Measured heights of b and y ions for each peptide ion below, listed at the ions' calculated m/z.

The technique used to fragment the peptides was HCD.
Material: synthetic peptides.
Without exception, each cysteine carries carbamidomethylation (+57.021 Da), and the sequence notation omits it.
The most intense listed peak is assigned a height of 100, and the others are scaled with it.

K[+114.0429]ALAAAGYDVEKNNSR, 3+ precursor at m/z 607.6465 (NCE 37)
> 175.119 [16] (y(1))
> 262.151 [12] (y(2))
> 309.670 [4] (y(5)^2+)
> 314.182 [23] (b(2))
> 374.191 [4] (y(6)^2+)
> 376.194 [12] (y(3))
> 423.725 [14] (y(7)^2+)
> 427.266 [26] (b(3))
> 481.239 [15] (y(8)^2+)
> 490.237 [58] (y(4))
> 498.303 [11] (b(4))
> 562.770 [14] (y(9)^2+)
> 569.341 [13] (b(5))
> 591.281 [34] (y(10)^2+)
> 618.332 [86] (y(5))
> 626.799 [48] (y(11)^2+)
> 640.378 [11] (b(6))
> 662.318 [43] (y(12)^2+)
> 697.399 [15] (b(7))
> 697.837 [35] (y(13)^2+)
> 747.374 [100] (y(6))
> 754.379 [25] (y(14)^2+)
> 789.897 [6] (y(15)^2+)
> 846.443 [66] (y(7))
> 961.470 [89] (y(8))
> 975.489 [5] (b(9))
> 1124.533 [26] (y(9))
> 1181.555 [71] (y(10))
> 1252.592 [35] (y(11))
> 1323.629 [21] (y(12))
> 1394.666 [6] (y(13))

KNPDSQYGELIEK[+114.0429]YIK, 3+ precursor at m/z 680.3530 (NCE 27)
> 147.113 [36] (y(1))
> 243.145 [13] (b(2))
> 260.197 [15] (y(2))
> 423.260 [13] (y(3))
> 445.704 [12] (b(8)^2+)
> 454.266 [15] (y(6)^2+)
> 455.225 [7] (b(4))
> 510.225 [27] (b(9)^2+)
> 510.808 [15] (y(7)^2+)
> 566.767 [12] (b(10)^2+)
> 665.398 [38] (y(4))
> 670.315 [48] (b(6))
> 685.372 [10] (y(10)^2+)
> 794.441 [100] (y(5))
> 833.379 [19] (b(7))
> 890.400 [38] (b(8))
> 898.957 [47] (y(14)^2+)
> 907.525 [94] (y(6))
> 946.973 [8] (b(15)^2+)
> 955.978 [15] (y(15)^2+)
> 1019.443 [86] (b(9))
> 1132.527 [52] (b(10))
> 1149.651 [14] (y(8))
> 1206.673 [25] (y(9))
> 1245.611 [8] (b(11))

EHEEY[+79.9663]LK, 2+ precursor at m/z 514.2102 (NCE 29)
> 147.113 [81] (y(1))
> 267.109 [28] (b(2))
> 396.151 [15] (b(3))
> 449.689 [30] (y(6)^2+)
> 503.227 [7] (y(3))
> 632.269 [13] (y(4))
> 761.312 [23] (y(5))
> 881.308 [100] (b(6))

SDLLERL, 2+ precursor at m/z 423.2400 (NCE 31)
> 132.102 [1] (y(1))
> 203.066 [23] (b(2))
> 288.203 [12] (y(2))
> 316.150 [8] (b(3))
> 417.246 [64] (y(3))
> 530.330 [100] (y(4))
> 643.414 [60] (y(5))
> 758.441 [15] (y(6))

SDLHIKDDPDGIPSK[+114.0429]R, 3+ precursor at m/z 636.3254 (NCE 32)
> 175.119 [3] (y(1))
> 203.066 [1] (b(2))
> 301.174 [22] (y(4)^2+)
> 417.257 [1] (y(2))
> 453.209 [12] (b(4))
> 462.725 [4] (b(8)^2+)
> 492.267 [2] (y(8)^2+)
> 504.289 [7] (y(3))
> 511.251 [2] (b(9)^2+)
> 566.293 [8] (b(5))
> 568.765 [3] (b(10)^2+)
> 597.275 [12] (b(11)^2+)
> 601.342 [100] (y(4))
> 653.817 [2] (b(12)^2+)
> 671.341 [1] (y(11)^2+)
> 714.426 [2] (y(5))
> 727.884 [1] (y(12)^2+)
> 771.447 [9] (y(6))
> 796.413 [1] (y(13)^2+)
> 809.415 [2] (b(7))
> 886.474 [3] (y(7))
> 924.442 [10] (b(8))
> 983.527 [4] (y(8))
> 1193.543 [7] (b(11))
> 1306.627 [2] (b(12))

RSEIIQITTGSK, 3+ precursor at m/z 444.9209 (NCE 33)
> 147.113 [10] (y(1))
> 234.145 [9] (y(2))
> 244.140 [2] (b(2))
> 291.166 [19] (y(3))
> 300.179 [2] (b(5)^2+)
> 373.183 [54] (b(3))
> 392.214 [24] (y(4))
> 424.248 [2] (y(8)^2+)
> 486.267 [100] (b(4))
> 493.262 [42] (y(5))
> 599.351 [39] (b(5))
> 606.346 [32] (y(6))
> 727.410 [21] (b(6))
> 734.404 [14] (y(7))
> 847.488 [2] (y(8))

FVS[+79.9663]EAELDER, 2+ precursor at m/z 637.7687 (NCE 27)
> 175.119 [9] (y(1))
> 247.144 [47] (b(2))
> 304.162 [62] (y(2))
> 414.142 [13] (b(3))
> 419.188 [19] (y(3))
> 532.273 [30] (y(4))
> 543.185 [4] (b(4))
> 564.234 [5] (y(9)^2+)
> 614.222 [4] (b(5))
> 661.315 [53] (y(5))
> 732.352 [68] (y(6))
> 861.395 [25] (y(7))
> 971.376 [3] (b(8))
> 1028.393 [100] (y(8))

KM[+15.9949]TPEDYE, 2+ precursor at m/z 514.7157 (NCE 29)
> 148.060 [100] (y(1))
> 276.138 [11] (b(2))
> 302.144 [2] (b(5)^2+)
> 311.124 [36] (y(2))
> 359.657 [9] (b(6)^2+)
> 377.185 [27] (b(3))
> 426.151 [3] (y(3))
> 603.281 [16] (b(5))
> 652.246 [17] (y(5))
> 718.308 [94] (b(6))
> 753.294 [2] (y(6))
> 881.371 [30] (b(7))

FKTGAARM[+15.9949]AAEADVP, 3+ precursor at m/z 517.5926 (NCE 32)
> 116.071 [100] (y(1))
> 215.139 [3] (y(2))
> 276.171 [20] (b(2))
> 377.218 [5] (b(3))
> 475.747 [3] (b(9)^2+)
> 511.266 [7] (b(10)^2+)
> 575.787 [13] (b(11)^2+)
> 611.306 [8] (b(12)^2+)
> 668.819 [56] (b(13)^2+)
> 718.354 [4] (b(14)^2+)
> 1336.631 [4] (b(13))

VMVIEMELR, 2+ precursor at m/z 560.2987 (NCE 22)
> 175.119 [3] (y(1))
> 231.116 [65] (b(2))
> 288.203 [3] (y(2))
> 330.185 [37] (b(3))
> 417.246 [4] (y(3))
> 443.269 [10] (b(4))
> 445.244 [22] (y(7)^2+)
> 510.764 [8] (y(8)^2+)
> 548.286 [21] (y(4))
> 572.311 [3] (b(5))
> 677.329 [48] (y(5))
> 790.413 [68] (y(6))
> 889.481 [100] (y(7))
> 1020.522 [10] (y(8))

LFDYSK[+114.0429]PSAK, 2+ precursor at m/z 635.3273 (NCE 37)
> 147.113 [12] (y(1))
> 218.150 [7] (y(2))
> 261.160 [12] (b(2))
> 305.182 [9] (y(3))
> 376.187 [14] (b(3))
> 402.235 [100] (y(4))
> 644.373 [13] (y(5))
> 731.405 [20] (y(6))
> 894.468 [17] (y(7))
> 1009.495 [25] (y(8))
> 1156.563 [7] (y(9))

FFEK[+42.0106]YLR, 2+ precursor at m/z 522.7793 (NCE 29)
> 175.119 [11] (y(1))
> 288.203 [6] (y(2))
> 295.144 [17] (b(2))
> 375.711 [1] (y(5)^2+)
> 424.187 [1] (b(3))
> 449.245 [16] (y(6)^2+)
> 451.266 [17] (y(3))
> 621.372 [28] (y(4))
> 750.414 [100] (y(5))
> 897.483 [28] (y(6))

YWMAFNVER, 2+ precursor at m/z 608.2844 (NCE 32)
> 175.119 [9] (y(1))
> 304.162 [3] (y(2))
> 350.150 [46] (b(2))
> 403.230 [4] (y(3))
> 481.190 [5] (b(3))
> 517.273 [15] (y(4))
> 552.228 [2] (b(4))
> 664.341 [27] (y(5))
> 735.378 [47] (y(6))
> 866.419 [100] (y(7))
> 1052.498 [8] (y(8))